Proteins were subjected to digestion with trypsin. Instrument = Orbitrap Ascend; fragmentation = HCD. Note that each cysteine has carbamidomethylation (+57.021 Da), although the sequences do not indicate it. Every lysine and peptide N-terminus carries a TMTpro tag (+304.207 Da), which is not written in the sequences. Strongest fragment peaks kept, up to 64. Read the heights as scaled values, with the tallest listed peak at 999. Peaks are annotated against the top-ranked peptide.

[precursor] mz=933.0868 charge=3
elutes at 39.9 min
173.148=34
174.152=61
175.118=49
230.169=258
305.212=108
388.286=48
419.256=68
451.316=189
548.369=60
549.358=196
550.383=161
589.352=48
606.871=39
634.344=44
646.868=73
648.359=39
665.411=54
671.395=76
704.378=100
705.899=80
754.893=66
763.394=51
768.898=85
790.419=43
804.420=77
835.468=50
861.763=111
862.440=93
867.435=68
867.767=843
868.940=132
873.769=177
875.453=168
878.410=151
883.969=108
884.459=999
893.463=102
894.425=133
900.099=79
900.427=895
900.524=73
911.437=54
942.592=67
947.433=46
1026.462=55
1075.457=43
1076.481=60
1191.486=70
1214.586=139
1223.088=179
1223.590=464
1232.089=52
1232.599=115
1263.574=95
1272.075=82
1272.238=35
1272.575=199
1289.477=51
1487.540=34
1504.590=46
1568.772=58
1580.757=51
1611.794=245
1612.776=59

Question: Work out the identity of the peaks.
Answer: 451.32 = y1, 550.38 = y2, 665.41 = y3, 549.36 = y4²⁺, 606.87 = y5²⁺, 671.40 = y6²⁺, 754.89 = y7²⁺, 419.26 = b1, 634.34 = b3, 763.39 = b4, 878.41 = b5, 1289.48 = b8, 705.90 = y7-H3PO4²⁺, 911.44 = y10-H3PO4²⁺, 947.43 = b6-H3PO4, 1076.48 = b7-H3PO4, 1191.49 = b8-H3PO4, 1487.54 = b10-H3PO4, 1075.46 = b13-H3PO4²⁺, 900.43 = precursor-H3PO4³⁺, 305.21 = tag ion

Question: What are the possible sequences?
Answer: NSQEDS(+79.97)EDS(+79.97)EDKDVK (high, 99%)

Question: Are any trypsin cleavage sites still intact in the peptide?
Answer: The peptide has 1, after K12.